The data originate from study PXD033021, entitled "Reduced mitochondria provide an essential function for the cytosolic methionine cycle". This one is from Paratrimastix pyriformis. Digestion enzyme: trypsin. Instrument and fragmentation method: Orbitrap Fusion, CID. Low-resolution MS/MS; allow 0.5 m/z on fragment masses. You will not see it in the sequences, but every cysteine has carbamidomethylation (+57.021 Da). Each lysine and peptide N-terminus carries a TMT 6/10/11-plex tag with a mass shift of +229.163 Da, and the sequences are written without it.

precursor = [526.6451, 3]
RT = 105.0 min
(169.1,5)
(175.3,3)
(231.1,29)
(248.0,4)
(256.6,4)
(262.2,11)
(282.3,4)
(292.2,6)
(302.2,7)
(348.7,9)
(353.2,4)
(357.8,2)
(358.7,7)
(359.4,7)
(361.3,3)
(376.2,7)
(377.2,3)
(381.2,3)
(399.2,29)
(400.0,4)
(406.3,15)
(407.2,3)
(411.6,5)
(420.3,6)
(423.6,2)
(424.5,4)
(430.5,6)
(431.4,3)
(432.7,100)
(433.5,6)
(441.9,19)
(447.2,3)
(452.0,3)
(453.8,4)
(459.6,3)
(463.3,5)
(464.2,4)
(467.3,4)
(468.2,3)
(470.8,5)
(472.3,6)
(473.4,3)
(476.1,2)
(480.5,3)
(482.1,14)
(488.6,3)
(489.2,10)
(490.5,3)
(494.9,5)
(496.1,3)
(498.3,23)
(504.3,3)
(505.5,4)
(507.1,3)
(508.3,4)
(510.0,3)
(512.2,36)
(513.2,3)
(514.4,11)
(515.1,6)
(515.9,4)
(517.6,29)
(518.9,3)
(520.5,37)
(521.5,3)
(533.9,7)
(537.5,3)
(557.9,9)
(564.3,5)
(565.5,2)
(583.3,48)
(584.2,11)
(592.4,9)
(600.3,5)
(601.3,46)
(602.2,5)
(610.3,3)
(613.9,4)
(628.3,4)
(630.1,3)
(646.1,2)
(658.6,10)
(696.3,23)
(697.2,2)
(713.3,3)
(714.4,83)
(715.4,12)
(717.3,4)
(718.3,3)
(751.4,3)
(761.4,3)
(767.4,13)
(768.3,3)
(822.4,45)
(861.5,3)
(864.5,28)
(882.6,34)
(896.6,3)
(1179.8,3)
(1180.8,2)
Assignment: ELEIPALALHSR
Probability: 99%
Elemental formula: C68[13C]4H121N18[15N]O20
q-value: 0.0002
Source protein: DEAD-box ATP-dependent RNA helicase 36 (PAPYR_1200, A0ABQ8UUC5)
Location: 394-405
Ions assigned: 262.2 = y2, 399.2 = y3, 512.2 = y4, 583.3 = y5, 348.7 = y6++, 767.4 = y7, 864.5 = y8, 432.7 = y8++, 610.3 = y11++, 472.3 = b2, 601.3 = b3, 714.4 = b4, 406.3 = b5++, 882.6 = b6, 441.9 = b6++, 498.3 = b7++, 489.2 = y9++ or b7-H2O++, 696.3 = y6 or b4-H2O, 520.5 = p-H2O+++, 400.0 = y3 isotope, 513.2 = y4 isotope, 584.2 = y5 isotope, 602.2 = b3 isotope, 715.4 = b4 isotope, 768.3 = y7 isotope